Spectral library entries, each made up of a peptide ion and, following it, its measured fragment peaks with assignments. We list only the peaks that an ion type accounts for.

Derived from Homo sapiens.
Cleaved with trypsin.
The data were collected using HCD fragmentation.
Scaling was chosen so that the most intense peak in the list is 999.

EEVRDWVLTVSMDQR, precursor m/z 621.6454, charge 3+
159.092	55	Imm-W
175.120	134	y1
303.179	948	y2
399.183	44	b6-H2O^2
418.204	55	y3
448.720	47	b7-H2O^2
514.266	58	b4
549.246	240	y4
555.782	60	b9-H2O^2
636.281	999	y5
735.348	359	y6
797.360	137	b6-H2O
815.373	438	b6
836.398	616	y7
886.442	173	a7
896.430	172	b7-H2O
914.444	660	b7
949.482	268	y8
1027.519	236	b8
1110.562	217	b9-H2O
1128.577	62	b9
1129.580	66	b9+i
ID confidence: 99%

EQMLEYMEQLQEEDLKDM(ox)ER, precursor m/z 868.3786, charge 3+
175.119	76	y1
240.098	830	b2-H2O
241.081	113	b2-NH3
243.135	89	LE internal
258.109	600	b2
261.090	111	ME internal
371.139	999	b3-H2O
389.149	347	b3
451.193	72	y3
484.224	282	b4-H2O
566.222	95	y4
613.270	123	b5-H2O
766.847	107	y12-NH3^2
807.397	96	y6
839.883	124	y13^2
905.400	362	y14^2
954.930	123	y15-CH4SO^2
986.940	659	y15^2
1042.944	93	y16-NH3^2
1051.459	528	y8
1107.991	357	y17^2
1173.519	102	y18^2
1174.022	249	y18^2+i
1180.506	246	y9
1308.576	140	y10
ID confidence: 99%

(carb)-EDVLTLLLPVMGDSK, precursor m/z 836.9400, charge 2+
129.102	192	y1-H2O
147.112	259	y1
173.055	143	b1
197.127	175	PV internal
288.082	494	b2
359.155	380	a3
387.145	759	b3
406.191	147	y4
537.230	272	y5
583.270	590	b5-H2O
601.277	170	b5
696.354	464	b6-H2O
733.351	999	y7
846.435	488	y8
959.520	386	y9
1072.601	173	y10
1173.653	298	y11
ID confidence: 99%